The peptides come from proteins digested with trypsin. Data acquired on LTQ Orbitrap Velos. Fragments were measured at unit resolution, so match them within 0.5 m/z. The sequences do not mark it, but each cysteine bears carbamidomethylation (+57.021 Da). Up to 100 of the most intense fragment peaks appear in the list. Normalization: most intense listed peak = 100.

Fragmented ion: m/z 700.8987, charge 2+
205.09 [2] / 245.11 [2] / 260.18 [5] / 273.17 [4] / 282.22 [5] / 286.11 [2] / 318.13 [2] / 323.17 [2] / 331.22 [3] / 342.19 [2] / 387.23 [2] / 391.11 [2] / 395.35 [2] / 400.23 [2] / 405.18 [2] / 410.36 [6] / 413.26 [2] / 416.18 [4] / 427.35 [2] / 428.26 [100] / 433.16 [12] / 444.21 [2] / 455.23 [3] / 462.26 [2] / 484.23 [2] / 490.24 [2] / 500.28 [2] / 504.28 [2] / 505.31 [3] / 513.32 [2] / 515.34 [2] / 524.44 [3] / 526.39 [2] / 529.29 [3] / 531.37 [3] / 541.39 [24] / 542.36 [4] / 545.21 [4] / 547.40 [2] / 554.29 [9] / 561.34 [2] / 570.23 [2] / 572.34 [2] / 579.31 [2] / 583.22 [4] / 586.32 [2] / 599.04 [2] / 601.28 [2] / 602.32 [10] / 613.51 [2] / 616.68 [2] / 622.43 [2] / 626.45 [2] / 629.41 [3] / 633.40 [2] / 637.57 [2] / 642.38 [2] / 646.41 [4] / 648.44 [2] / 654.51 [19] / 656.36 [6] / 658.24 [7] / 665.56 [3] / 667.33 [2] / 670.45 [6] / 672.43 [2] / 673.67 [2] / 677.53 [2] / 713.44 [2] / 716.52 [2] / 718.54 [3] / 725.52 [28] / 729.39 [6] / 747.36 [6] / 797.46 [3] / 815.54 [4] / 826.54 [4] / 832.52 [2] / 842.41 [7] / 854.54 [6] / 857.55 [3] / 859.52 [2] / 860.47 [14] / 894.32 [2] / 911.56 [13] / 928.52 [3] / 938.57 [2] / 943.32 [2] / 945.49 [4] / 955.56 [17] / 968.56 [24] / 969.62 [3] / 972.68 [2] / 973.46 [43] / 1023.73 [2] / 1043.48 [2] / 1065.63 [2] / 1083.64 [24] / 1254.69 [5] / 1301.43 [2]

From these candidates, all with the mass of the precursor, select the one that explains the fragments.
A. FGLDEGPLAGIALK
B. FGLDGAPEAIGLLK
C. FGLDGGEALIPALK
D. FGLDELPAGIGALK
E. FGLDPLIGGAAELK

Pick C, FGLDGGEALIPALK. Matches (b and y ions) = 13 for A, 13 for B, 21 for C, 11 for D and 11 for E.

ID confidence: 99%
Annotation: 428.26 -> y4, 973.46 -> b10, 725.52 -> y7, 541.39 -> y5, 968.56 -> y10, 1083.64 -> y11, 654.51 -> y6, 955.56 -> b10-H2O, 860.47 -> b9, 911.56 -> y9, 433.16 -> b4, 842.41 -> b9-H2O, 658.24 -> b7-H2O, 747.36 -> b8, 410.36 -> y4-H2O, 854.54 -> y8, 729.39 -> b8-H2O, 260.18 -> y2, 1254.69 -> b13, 945.49 -> a10, 969.62 -> y10 13C, 529.29 -> b6-H2O, 524.44 -> y5-NH3, 331.22 -> y3, 462.26 -> a5, 1065.63 -> y11-H2O, 318.13 -> b3